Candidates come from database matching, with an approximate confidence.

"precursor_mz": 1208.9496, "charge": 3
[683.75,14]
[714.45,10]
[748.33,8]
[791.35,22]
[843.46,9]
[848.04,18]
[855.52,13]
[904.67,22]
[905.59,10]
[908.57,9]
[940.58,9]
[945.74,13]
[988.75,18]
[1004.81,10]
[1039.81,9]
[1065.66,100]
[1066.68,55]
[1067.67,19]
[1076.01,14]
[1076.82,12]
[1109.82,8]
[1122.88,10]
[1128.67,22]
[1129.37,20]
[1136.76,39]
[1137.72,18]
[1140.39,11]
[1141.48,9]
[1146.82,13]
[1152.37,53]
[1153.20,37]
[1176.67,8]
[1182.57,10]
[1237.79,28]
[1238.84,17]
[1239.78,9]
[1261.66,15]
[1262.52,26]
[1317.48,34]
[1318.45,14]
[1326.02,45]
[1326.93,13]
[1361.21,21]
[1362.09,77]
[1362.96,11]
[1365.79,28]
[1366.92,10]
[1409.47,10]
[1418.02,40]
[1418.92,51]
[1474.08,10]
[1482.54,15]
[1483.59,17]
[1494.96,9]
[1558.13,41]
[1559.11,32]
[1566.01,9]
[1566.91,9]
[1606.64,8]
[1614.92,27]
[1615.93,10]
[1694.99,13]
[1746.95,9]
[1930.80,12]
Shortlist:
#1 VAAGVLC[+47.9847]ELAQDKEAAEAIEAEGATAPLTELLHSR | 0.40
Marked peaks: y13++ = 683.75 | b8 = 791.35 | y16++ = 848.04 | y7 = 855.52 | y17++ = 904.67 | y27+++ = 945.74 | y28+++ = 988.75 | y19++ = 1004.81 | y9 = 1065.66 | y9 13C = 1066.68 | y31+++ = 1109.82 | y32+++ = 1128.67 | y10 = 1136.76 | y10 13C = 1137.72 | y22++ = 1140.39 | y33+++ = 1152.37 | y11 = 1237.79 | y11 13C = 1238.84 | y24++ = 1261.66 | y25++ = 1326.02 | y26++ = 1361.21 | y13 = 1365.79 | y13 13C = 1366.92 | y27++ = 1418.02 | y28++ = 1482.54 | y14 = 1494.96 | y29++ = 1558.13 | y15 = 1566.01 | y15 13C = 1566.91 | y16 = 1694.99 | b17 = 1746.95

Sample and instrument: The sample derives from Homo sapiens. Sample details: strain: HEK293T; material: cells, streptavidin pull-down of biotinylated proteins; genotype: BioID-CTNNB1 fusion, transient; treatment: biotin; dose: 50 µM biotin; time: 18 h biotin labelling; medium: DMEM with 10% fetal bovine serum. Protease: trypsin. The instrument in this experiment was LTQ Orbitrap Velos; ions were fragmented by CID. Fragments were measured at unit resolution, so match them within 0.5 m/z.